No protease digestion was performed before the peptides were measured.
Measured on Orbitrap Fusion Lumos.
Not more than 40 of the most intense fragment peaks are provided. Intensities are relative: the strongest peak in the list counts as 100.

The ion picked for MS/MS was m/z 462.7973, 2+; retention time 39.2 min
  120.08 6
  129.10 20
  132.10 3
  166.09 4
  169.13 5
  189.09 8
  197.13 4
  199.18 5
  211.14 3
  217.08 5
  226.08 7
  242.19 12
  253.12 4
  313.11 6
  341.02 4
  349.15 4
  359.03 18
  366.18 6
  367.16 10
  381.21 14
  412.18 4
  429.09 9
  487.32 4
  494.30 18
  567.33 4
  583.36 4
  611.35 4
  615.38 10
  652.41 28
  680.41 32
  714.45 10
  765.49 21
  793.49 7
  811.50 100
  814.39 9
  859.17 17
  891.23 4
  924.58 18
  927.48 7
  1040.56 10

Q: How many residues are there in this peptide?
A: Peptide length = 8 residues.

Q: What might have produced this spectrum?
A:
* IPVQKNIL [99%]

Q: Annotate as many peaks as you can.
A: {"y1+": 132.10, "b2+": 211.14, "y4+": 487.32, "internal-PVQKN": 567.33, "y5+": 615.38, "a6+": 652.41, "b6+": 680.41, "y6+": 714.45, "a7+": 765.49, "b7+": 793.49, "y7+": 811.50, "parent+": 924.58}

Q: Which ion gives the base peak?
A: The signal at m/z 811.50 is annotated y7+: the last 7 residues (PVQKNIL), charge 1+.

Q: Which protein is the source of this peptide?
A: Gigaxonin (GAN, Q9H2C0), residues 41 to 48.

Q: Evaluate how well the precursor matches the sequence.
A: The error is -0.4 ppm, given a calculated m/z of 462.7975.

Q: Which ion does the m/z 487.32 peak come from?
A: m/z 487.32 is labelled y4+, which refers to the last 4 residues (KNIL), charge 1+.